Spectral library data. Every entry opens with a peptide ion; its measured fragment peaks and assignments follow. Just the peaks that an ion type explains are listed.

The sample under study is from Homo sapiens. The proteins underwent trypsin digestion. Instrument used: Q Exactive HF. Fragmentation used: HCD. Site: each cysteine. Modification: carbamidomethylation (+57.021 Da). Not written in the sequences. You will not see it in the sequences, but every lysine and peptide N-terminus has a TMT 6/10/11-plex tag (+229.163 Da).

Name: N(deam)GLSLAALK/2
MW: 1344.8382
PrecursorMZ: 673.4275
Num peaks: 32
171.113 14 internal GL
230.170 631 cleaved tag
240.134 26 internal GLS-H2O
254.150 17 internal SLA-H2O
258.145 15 internal GLS
272.160 24 internal SLA
345.197 999 b1
376.276 307 y1
402.219 71 b2
487.308 83 a3
489.360 223 y2
515.303 68 b3
560.397 173 y3
574.339 55 a4
584.324 69 b4-H2O
602.335 148 b4
631.434 217 y4
664.421 15 precursor-H2O^2
687.424 74 a5
697.409 59 b5-H2O
715.419 151 b5
744.517 58 y5
758.460 43 a6
768.445 21 b6-H2O
786.456 217 b6
829.497 26 a7
831.549 61 y6
839.482 16 b7-H2O
857.493 198 b7
970.577 67 b8
983.645 16 y8-H2O
1001.655 306 y8
P(correct): 99%

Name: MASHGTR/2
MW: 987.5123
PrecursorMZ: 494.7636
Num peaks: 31
110.072 999 imm(H)
112.087 128 imm(R-NH3)
158.093 278 y1-NH3
159.076 78 internal AS
175.119 531 y1
195.088 178 internal HG
197.104 77 internal SH-CO
225.098 129 internal SH
230.170 882 cleaved tag
259.140 67 y2-NH3
276.167 63 y2
296.135 95 internal ASH
316.161 80 y3-NH3
328.672 215 b4^2
333.189 128 y3
333.215 107 a1
357.184 264 b5^2
361.211 248 b1
404.253 67 a2
432.248 382 b2
453.221 91 y4-NH3
470.247 91 y4
486.250 71 precursor-NH3^2
491.285 116 a3
501.269 108 b3-H2O
519.280 583 b3
557.280 92 y5
628.316 218 y6
628.344 160 a4
656.339 62 b4
713.360 82 b5
P(correct): 99%

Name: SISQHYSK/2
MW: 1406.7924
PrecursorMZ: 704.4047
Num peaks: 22
110.072 436 imm(H)
230.170 999 cleaved tag
273.134 68 internal HY-CO
289.207 199 a1
301.130 137 internal HY
317.202 626 b1
376.276 285 y1
402.292 155 a2
430.286 210 b2
445.298 47 y2-H2O
463.308 528 y2
517.318 295 b3
617.383 209 a4
626.372 606 y3
645.377 330 b4
754.441 202 a5
763.429 358 y4
782.436 364 b5
917.509 58 a6
945.497 107 b6
978.523 189 y6
1091.609 80 y7
P(correct): 99%

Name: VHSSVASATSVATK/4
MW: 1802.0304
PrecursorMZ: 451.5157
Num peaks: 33
110.072 613 imm(H)
159.076 145 internal AS
173.092 68 internal AT
230.170 778 cleaved tag
233.652 260 b2^2
239.165 73 y2^2
268.163 181 b3-H2O^2
277.168 213 b3^2
301.243 103 a1
311.679 966 b4-H2O^2
320.684 627 b4^2
329.238 215 b1
361.213 558 b5-H2O^2
370.219 432 b5^2
376.276 800 y1
396.732 101 b6-H2O^2
405.737 444 b6^2
440.248 999 b7-H2O^2
449.253 222 b7^2
466.297 305 b2
475.766 122 b8-H2O^2
477.323 906 y2
526.290 90 b9-H2O^2
530.350 339 y3-H2O
548.360 727 y3
553.330 142 b3
622.351 219 b4-H2O
640.362 364 b4
711.434 95 a5
721.419 90 b5-H2O
739.430 204 b5
810.467 193 b6
879.487 82 b7-H2O
P(correct): 99%